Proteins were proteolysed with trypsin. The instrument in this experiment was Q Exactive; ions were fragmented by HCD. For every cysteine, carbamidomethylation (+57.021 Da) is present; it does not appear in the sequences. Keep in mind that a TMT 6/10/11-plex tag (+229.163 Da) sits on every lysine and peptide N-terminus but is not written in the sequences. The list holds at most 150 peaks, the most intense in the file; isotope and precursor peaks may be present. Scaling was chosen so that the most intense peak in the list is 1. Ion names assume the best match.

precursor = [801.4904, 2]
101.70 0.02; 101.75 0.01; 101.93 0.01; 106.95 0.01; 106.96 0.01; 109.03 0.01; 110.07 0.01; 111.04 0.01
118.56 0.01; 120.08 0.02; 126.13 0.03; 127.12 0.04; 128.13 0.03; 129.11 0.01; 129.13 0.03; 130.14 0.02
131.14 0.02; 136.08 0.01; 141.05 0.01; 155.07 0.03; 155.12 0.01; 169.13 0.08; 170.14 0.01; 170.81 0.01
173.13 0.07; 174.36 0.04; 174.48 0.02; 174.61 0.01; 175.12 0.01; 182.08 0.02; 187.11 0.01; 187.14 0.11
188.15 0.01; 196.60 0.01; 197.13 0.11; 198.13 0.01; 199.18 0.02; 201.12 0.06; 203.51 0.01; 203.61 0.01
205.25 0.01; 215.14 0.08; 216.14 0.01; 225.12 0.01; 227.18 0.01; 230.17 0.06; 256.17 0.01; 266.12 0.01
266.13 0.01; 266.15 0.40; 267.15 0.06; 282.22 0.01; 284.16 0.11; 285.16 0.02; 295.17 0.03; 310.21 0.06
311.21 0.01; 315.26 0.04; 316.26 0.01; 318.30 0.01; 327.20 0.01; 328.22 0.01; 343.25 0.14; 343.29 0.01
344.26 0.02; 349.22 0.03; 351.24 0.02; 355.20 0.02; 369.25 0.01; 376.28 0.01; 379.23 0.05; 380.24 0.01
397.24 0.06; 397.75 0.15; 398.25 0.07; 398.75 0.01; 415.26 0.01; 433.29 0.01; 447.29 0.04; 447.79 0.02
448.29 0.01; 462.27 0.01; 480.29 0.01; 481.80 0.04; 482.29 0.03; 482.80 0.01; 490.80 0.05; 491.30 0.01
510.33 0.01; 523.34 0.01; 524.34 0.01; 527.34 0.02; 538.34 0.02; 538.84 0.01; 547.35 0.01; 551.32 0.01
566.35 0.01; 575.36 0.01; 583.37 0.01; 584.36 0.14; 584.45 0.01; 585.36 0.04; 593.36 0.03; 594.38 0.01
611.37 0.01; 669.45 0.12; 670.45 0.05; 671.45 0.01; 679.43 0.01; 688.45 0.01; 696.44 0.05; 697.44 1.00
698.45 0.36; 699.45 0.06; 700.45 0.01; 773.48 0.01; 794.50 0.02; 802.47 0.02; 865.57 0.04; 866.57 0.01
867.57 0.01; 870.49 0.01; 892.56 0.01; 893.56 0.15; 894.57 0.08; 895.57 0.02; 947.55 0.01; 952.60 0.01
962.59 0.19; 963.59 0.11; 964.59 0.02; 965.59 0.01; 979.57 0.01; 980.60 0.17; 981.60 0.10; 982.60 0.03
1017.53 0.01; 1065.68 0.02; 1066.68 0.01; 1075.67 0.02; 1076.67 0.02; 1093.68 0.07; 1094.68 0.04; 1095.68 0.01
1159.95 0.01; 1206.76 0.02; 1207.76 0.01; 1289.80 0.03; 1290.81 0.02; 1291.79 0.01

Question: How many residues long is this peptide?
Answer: 13 amino acid residues.

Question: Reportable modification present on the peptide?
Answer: No, none to report.

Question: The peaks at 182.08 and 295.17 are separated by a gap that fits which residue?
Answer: Spacing 113.09 -> leucine or isoleucine (L/I), residue mass 113.08.

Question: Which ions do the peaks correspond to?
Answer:
ion	m/z
y1+ +Y	182.08
y2+ +L	295.17
b1+ +L	343.25
b3+ +PS	527.34
b4+ +G	584.36
b5+ +L	697.44
b6+ +P	794.50
b7+ +V	893.56
b8+ +S	980.60
b9+ +L	1093.68
b10+ +L	1206.76
b4-H2O+	566.35
b5-H2O+	679.43
b8-H2O+	962.59
b9-H2O+	1075.67
b11-H2O+	1289.80
a1+	315.26
a5+	669.45
a7+	865.57
a8+	952.60
a9+	1065.68
int(PV-CO)	169.13
int(SL-CO)	173.13
int(VS)	187.11
int(LT-CO)	187.14
int(PV)	197.13
int(LL-CO)	199.18
int(SL)	201.12
int(LT)	215.14
int(LL)	227.18
int(PVS-H2O)	266.15
int(PVS)	284.16
int(LPV)	310.21
int(LLT)	328.22
int(PSGL)	355.20
int(LPVS)	397.24
int(SLLT)	415.26
int(PVSLL)	510.33
int(PSGLPV)	551.32
immonium Y	136.08
intact tag	230.17
tag reporter	126.13
tag reporter	127.12
tag reporter	128.13
tag reporter	129.13
tag reporter	130.14
tag reporter	131.14
int(PV-CO) isotope	170.14
int(LT-CO) isotope	188.15
int(PV) isotope	198.13
int(LT) isotope	216.14
int(PVS-H2O) isotope	267.15
int(PVS) isotope	285.16
int(LPV) isotope	311.21
a1+ isotope	316.26
b1+ isotope	344.26
b4+ isotope	585.36
a5+ isotope	670.45
a5+ 2nd isotope	671.45
b5+ isotope	698.45
b5+ 2nd isotope	699.45
b5+ 3rd isotope	700.45
a7+ isotope	866.57
b7+ isotope	894.57
b7+ 2nd isotope	895.57
b8-H2O+ isotope	963.59
b8-H2O+ 2nd isotope	964.59
b8-H2O+ 3rd isotope	965.59
b8+ isotope	981.60
b8+ 2nd isotope	982.60
a9+ isotope	1066.68
b9-H2O+ isotope	1076.67
b9+ isotope	1094.68
b9+ 2nd isotope	1095.68
b10+ isotope	1207.76
b11-H2O+ isotope	1290.81

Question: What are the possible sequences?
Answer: LPSGLPVSLLTLY 99%

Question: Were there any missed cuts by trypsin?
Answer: Missed sites: 0.

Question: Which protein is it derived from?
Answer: Lumican (LUM, P51884), residues 199 to 211.

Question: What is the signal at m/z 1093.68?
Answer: m/z 1093.68 is b9+: the first 9 residues (LPSGLPVSL), charge 1+.